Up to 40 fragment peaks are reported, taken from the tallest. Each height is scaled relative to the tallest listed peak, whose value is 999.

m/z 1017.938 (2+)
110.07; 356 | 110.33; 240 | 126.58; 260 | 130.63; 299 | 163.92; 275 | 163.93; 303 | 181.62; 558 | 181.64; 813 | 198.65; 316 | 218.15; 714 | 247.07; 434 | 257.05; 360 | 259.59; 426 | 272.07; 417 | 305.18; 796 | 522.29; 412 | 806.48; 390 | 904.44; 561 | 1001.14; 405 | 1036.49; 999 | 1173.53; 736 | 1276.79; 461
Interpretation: MDTEGSEIHMGDLGGEASAK, probability 60%
Observed mass: 2033.861 Da
Assigned peaks: 305.18 y3 | 218.15 y2 | 904.44 y10 | 247.07 b2 | 110.07 immonium H

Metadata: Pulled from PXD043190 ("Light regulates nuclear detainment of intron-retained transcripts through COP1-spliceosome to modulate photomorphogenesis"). Source species: Arabidopsis thaliana. Sample conditions: genotype: DCS2 overexpression (YFP tag); treatment: immunoprecipitation bait DCS2 (YFP tag). Digested with trypsin. Fragmentation was carried out by HCD, with Orbitrap Fusion as the instrument.